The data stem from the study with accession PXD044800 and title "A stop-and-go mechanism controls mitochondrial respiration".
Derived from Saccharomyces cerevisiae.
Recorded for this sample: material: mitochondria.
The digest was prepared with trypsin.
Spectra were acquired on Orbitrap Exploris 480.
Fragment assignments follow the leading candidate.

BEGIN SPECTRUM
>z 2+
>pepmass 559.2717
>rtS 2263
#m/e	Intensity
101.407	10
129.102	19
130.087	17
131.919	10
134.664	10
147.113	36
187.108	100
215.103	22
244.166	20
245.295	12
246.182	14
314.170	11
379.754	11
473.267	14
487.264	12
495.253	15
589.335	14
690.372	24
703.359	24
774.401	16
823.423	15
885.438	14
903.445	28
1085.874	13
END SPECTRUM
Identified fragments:
m/z 147.113: y1 +K
m/z 244.166: y2 +P
m/z 473.267: y5 +TGA
m/z 703.359: y7 +TE
m/z 774.401: y8 +A
m/z 903.445: y9 +E
m/z 215.103: b2 +DV
m/z 129.102: y1-H2O
m/z 130.087: y1-NH3
m/z 885.438: y9-H2O
m/z 187.108: a2
Peptide call: DVEATETGAPK
Confidence: confident
Modified residues: none | Calculated mass: 1116.5299 Da | Source protein: ATP synthase subunit gamma, mitochondrial (ATP3, P38077) | Protein's organism: Saccharomyces cerevisiae | Observed mass: 1116.529 Da